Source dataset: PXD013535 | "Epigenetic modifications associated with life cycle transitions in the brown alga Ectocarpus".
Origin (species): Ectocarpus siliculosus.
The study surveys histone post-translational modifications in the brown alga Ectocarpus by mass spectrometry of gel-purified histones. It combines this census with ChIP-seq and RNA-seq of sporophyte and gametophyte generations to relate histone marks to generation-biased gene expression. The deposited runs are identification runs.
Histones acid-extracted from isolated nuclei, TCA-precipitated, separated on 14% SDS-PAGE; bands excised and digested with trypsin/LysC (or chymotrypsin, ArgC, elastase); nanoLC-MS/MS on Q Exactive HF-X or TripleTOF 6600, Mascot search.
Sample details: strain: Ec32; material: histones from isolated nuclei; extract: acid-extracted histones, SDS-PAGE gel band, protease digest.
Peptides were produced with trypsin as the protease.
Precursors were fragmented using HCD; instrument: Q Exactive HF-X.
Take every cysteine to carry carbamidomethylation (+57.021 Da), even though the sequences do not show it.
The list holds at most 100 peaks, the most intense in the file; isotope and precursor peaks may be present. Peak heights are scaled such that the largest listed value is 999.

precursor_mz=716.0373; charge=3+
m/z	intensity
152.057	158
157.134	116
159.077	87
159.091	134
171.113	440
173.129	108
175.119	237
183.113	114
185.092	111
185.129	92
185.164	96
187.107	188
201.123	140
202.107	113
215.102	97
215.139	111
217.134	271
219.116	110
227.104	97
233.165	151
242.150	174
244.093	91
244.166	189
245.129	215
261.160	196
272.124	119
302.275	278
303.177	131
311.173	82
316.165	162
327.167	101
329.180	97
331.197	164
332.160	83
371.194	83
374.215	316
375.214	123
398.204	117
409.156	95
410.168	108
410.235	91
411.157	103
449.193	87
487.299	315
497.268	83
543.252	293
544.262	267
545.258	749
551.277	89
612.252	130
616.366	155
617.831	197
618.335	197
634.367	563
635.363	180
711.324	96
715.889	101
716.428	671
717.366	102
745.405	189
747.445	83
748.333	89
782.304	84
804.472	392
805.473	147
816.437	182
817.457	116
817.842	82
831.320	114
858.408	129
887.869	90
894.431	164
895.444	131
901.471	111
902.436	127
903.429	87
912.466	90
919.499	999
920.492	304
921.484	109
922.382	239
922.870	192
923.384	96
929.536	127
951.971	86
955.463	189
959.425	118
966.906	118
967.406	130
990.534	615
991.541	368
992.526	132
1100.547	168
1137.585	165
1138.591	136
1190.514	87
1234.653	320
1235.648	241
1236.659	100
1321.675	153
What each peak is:
- y1, 175.119
- y3, 303.177
- y4, 374.215
- y5, 487.299
- y6, 634.367
- y7, 747.445
- y8, 804.472
- y9, 919.499
- y10, 990.534
- y11, 1137.585
- y12, 1234.653
- y12^2+, 617.831
- y13, 1321.675
- b2, 171.113
- b3, 242.150
- b4, 329.180
- b4-H2O, 311.173
- b5-H2O, 398.204
- b6-H2O, 497.268
- b9-H2O, 894.431
- internal AN[Deamidated]G, 244.093
- internal PFA, 316.165
- internal SPF, 332.160
- y12^2+ isotope, 618.335
- y8 isotope, 805.473
- y10 isotope, 991.541
- y11 isotope, 1138.591
- y12 isotope, 1235.648
- y12 2nd isotope, 1236.659
Possible sequences:
#1 AVASSVFYSPFAN[Deamidated]GLFLAGAR (prob. 99%)
Formula: C101H148N24O28
Monoisotopic mass: 2145.0895 Da
Mass error: +0.3 ppm
Bond coverage: 15 of 20
From protein: Uncharacterized protein (Esi_0044_0107, D8LNF3)
Protein's organism: Ectocarpus siliculosus
Neutral mass: 2145.090 Da